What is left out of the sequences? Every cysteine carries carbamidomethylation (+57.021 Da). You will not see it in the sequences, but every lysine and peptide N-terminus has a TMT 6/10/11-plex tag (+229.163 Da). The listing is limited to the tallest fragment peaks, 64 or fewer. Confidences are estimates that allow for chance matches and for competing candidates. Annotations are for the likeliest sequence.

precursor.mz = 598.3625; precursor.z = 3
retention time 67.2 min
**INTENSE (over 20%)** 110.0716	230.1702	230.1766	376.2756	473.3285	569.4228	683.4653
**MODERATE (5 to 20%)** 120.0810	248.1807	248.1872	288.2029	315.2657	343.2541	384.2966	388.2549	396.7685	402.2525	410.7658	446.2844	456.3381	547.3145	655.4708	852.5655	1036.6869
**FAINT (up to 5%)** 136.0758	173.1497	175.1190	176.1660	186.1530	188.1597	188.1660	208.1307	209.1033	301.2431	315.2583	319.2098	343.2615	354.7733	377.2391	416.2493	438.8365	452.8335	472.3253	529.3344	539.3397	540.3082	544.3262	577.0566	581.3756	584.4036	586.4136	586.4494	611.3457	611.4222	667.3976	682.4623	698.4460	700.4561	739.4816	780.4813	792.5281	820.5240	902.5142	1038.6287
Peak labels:
ion	m/z
y1	376.28
y2	473.33
y3	586.41
y4	700.46
y6	902.51
b1	343.25
b2	456.34
b3	569.42
b4	683.47
b5	820.52
b5^2+	410.77
b6^2+	446.28
b8^2+	547.31
b5-NH3^2+	402.25
a1	315.26
a4	655.47
a5	792.53
HA internal	209.10
H immonium	110.07
tag ion	230.17
Best match: LLLNHASDNIPK (prob. 99%)
Precursor mass error: +2.5 ppm | Matched intensity: 66% | Source protein: DNA replication complex GINS protein PSF2 (GINS2, Q9Y248) | Protein's organism: Homo sapiens | Measured neutral mass: 1792.066 Da | Residues whose order the peaks leave open: S7-D8

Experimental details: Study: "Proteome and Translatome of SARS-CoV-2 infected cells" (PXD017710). Origin (species): Homo sapiens. Human cells were infected with SARS-CoV-2 and their proteome and translatome were profiled at 2, 6, 10 and 24 hours after infection. Samples were multiplexed with TMT labelling, with a bridge channel of control sample, and the pooled multiplex was fractionated by high-pH reversed-phase chromatography. Sample conditions: run type: fraction series; material: cells; fraction: 8. The proteins were cleaved with trypsin. Mass spectrometer: Q Exactive HF. Fragmentation method: HCD.